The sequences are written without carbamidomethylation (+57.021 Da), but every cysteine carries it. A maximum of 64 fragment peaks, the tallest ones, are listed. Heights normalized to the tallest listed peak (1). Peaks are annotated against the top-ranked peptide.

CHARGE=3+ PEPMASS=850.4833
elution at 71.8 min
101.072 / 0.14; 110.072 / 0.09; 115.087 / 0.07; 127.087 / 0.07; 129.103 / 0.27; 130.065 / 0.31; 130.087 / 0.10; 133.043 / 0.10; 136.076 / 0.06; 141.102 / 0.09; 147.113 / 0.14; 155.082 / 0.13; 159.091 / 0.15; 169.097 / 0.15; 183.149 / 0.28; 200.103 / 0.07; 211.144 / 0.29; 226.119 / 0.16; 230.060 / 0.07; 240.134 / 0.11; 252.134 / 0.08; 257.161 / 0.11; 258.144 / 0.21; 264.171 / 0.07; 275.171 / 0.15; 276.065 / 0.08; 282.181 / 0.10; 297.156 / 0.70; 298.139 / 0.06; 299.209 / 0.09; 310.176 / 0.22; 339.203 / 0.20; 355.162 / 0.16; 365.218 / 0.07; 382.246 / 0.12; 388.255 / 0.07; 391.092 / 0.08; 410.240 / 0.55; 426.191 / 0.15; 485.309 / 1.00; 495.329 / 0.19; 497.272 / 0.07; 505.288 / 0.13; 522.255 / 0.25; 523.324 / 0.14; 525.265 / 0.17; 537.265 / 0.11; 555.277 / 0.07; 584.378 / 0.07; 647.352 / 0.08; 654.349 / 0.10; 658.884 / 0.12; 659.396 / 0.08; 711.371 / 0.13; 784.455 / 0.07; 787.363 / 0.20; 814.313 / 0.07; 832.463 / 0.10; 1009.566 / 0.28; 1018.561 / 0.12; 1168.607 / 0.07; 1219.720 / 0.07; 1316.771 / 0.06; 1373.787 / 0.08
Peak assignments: y4 = 485.309; internal-PAQ = 297.156; b4 = 410.240; b2 = 211.144; y9 = 1009.566; a2 = 183.149; y1-H2O = 129.103; y2-NH3 = 258.144; internal-QLP = 339.203; a5 = 495.329; internal-PQEAV = 525.265; internal-PQE = 355.162; y2 = 275.171; b5 = 523.324; imm Q = 101.072; y1 = 147.113; y9++ = 505.288; a4 = 382.246; y12++ = 658.884; y2-H2O = 257.161; internal-PAEKEV = 654.349; b3 = 282.181; y1-NH3 = 130.087; y13 = 1373.787; internal-GPP = 252.134; internal-PAEKE = 555.277; y5 = 584.378; y7 = 784.455; y3 = 388.255; internal-GPPL = 365.218; b3-H2O = 264.171; internal-PAE = 298.139
What it could be: {"LPAQLPAEKEVGPPLPQEAVPLQK": "secure"}
Formula: C117H193N29O34
Theoretical neutral mass: 2548.4265 Da
Mass error: +0.6 ppm
Intensity explained: 63%
From protein: Extracellular matrix protein 1 (ECM1, Q16610)
Organism: Homo sapiens
Neutral mass: 2548.428 Da
Residues the ladder does not order: L1-P2, P6-V11, P13-L15, P16-Q17, E18-A19

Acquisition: Material from Homo sapiens was analysed. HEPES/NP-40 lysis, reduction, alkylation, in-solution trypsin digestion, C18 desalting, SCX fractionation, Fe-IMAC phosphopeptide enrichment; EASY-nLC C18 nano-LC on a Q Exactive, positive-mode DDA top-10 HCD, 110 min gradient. Recorded for this sample: material: primary macrophages; treatment: uninfected; time: 6 h; extract: phosphopeptide enrichment (iron affinity); method: Q Exactive positive DDA top10 HCD, 110 min gradient. Fragmentation | HCD.